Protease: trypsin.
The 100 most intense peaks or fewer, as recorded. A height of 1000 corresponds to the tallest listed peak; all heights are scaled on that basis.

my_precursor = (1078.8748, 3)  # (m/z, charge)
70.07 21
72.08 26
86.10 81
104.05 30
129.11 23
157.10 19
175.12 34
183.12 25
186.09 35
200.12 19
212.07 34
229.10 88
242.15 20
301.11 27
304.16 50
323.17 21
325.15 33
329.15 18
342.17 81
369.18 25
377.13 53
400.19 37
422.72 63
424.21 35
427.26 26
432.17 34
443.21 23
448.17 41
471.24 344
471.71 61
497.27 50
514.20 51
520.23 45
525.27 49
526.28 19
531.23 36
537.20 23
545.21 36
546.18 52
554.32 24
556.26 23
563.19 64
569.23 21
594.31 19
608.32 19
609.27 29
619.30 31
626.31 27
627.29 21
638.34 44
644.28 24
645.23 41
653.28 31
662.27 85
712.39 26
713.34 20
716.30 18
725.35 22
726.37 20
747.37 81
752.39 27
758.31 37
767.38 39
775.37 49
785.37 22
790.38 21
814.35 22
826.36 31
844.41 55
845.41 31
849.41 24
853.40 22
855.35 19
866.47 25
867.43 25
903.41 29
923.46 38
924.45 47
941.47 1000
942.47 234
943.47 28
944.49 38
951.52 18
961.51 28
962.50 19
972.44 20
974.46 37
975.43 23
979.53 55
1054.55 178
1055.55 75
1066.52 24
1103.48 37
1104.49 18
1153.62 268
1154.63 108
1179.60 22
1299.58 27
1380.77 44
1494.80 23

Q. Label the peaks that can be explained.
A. 175.12: y1, 304.16: y2, 520.23: y4, 619.30: y5, 747.37: y7, 844.41: y8, 422.72: y8++, 941.47: y9, 471.24: y9++, 1054.55: y10, 1153.62: y11, 1380.77: y13, 1494.80: y14, 377.13: b3, 448.17: b4, 563.19: b5, 662.27: b6, 903.41: b8, 974.46: b9, 1103.48: b10, 1299.58: b12, 923.46: y9-H2O, 924.45: y9-NH3, 546.18: b5-NH3, 645.23: b6-NH3, 758.31: b7-NH3, 186.09: internal NA, 229.10: internal NN, 242.15: internal IQ, 301.11: internal NAD, 323.17: internal PPGA, 342.17: internal INN, 369.18: internal PVGD, 400.19: internal NADV, 525.27: internal PVGDGV, 70.07: P immonium, 72.08: V immonium, 86.10: L/I immonium, 104.05: M immonium, 129.11: R immonium, 526.28: internal PVGDGV isotope, 845.41: y8 isotope, 942.47: y9 isotope, 943.47: y9 2nd isotope, 1055.55: y10 isotope, 1104.49: b10 isotope, 1154.63: y11 isotope

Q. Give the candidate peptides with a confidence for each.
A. MMNADVIQAEPVGDGVINNIVIPPGAVSEER - high

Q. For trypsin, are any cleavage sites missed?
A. Zero.